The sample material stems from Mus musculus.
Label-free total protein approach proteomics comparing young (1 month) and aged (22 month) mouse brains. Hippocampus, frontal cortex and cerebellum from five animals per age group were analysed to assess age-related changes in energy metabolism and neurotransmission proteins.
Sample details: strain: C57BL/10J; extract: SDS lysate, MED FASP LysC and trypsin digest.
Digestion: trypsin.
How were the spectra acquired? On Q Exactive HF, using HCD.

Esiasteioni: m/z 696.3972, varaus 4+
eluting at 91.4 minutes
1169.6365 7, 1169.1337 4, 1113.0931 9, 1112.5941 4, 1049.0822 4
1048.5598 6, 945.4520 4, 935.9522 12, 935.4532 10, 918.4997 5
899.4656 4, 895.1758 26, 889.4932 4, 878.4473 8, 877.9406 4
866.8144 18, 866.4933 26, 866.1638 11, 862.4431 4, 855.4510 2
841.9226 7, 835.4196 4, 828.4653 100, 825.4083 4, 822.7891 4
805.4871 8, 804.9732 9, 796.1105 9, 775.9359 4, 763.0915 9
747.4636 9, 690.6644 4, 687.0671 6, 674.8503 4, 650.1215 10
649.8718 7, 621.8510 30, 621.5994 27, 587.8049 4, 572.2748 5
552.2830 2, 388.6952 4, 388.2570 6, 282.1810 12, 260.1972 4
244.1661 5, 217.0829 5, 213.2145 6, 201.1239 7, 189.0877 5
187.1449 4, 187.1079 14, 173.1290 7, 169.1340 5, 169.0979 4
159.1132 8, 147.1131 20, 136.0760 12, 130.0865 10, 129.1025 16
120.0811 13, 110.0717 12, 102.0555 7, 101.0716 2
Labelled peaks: 102.06 = E immonium; 110.07 = H immonium; 129.10 = y1-H2O; 130.09 = y1-NH3; 147.11 = y1; 159.11 = y3++; 169.10 = b2-H2O; 173.13 = int(SL-CO); 187.11 = b2; 201.12 = int(SL); 260.20 = y2; 282.18 = b3-H2O; 388.26 = y4; 621.60 = y23++++; 621.85 = y23++++ isotope; 649.87 = y24++++; 650.12 = y24++++ isotope; 747.46 = y14++; 763.09 = y21+++; 796.11 = y22+++; 804.97 = y15++; 822.79 = b23+++; 828.47 = y23+++; 866.16 = y24+++; 866.49 = y24+++ isotope; 895.18 = y25+++
Candidates:
1. VSLPVNDRGHVDIALARPLIEEAGLK (confidence 90%)
Molecular formula: C123H208N36O37
Intensity explained: 65%
Bond coverage: 11 of 25
Protein: WD repeat and FYVE domain-containing protein 3 (Wdfy3, Q6VNB8)
Position in protein: 2220-2245
Taxon: Mus musculus
Observed mass: 2781.560 Da
Residues the ladder does not order: N6-V11, I13-E22